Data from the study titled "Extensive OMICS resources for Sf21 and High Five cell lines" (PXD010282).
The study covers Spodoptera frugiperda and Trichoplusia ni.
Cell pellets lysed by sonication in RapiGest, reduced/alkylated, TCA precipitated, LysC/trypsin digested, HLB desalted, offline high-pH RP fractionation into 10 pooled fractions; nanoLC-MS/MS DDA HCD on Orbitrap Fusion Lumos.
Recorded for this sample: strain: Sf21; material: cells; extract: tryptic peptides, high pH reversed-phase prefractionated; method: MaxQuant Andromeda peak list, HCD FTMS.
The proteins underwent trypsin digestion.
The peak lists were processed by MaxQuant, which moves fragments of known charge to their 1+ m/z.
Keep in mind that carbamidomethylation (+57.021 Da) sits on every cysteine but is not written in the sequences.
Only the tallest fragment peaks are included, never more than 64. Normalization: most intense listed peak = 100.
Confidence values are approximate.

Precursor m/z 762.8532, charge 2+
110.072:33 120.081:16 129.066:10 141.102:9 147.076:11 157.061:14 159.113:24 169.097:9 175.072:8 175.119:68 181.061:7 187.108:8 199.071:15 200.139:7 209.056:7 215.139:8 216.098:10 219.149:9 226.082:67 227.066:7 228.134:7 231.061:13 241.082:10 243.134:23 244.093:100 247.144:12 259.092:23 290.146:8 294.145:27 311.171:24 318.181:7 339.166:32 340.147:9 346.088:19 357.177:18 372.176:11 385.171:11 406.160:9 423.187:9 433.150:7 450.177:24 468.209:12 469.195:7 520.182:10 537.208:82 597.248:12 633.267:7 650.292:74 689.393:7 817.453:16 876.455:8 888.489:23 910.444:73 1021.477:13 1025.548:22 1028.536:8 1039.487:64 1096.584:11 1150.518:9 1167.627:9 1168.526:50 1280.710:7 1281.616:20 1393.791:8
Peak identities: 120.081 (F immonium), 175.119 (y1), 200.139 (internal-NL-CO), 215.139 (internal-LE-CO), 216.098 (a2), 226.082 (b2-H2O), 227.066 (b2-NH3), 228.134 (internal-NL), 241.082 (internal-EE-H2O), 243.134 (internal-LE), 244.093 (b2), 259.092 (internal-EE), 290.146 (y2), 339.166 (b3-H2O), 340.147 (b3-NH3), 357.177 (b3), 372.176 (internal-LEE), 406.160 (internal-EEF), 433.150 (y3-NH3), 450.177 (y3), 468.209 (b4-H2O), 469.195 (b4-NH3), 520.182 (y4-NH3), 537.208 (y4), 597.248 (b5-H2O), 633.267 (y5-NH3), 650.292 (y5), 910.444 (y7), 1021.477 (y8-H2O), 1039.487 (y8), 1150.518 (y9-H2O), 1168.526 (y9), 1281.616 (y10)
Peptide call: ENLEEFLLSCDR [almost certain, 99%]
Modified residues: only the fixed ones
Theoretical neutral mass: 1523.6926 Da
Error: -0.5 ppm
Share of listed intensity explained: 69%
Order taken from the database: E1-N2, F6-L7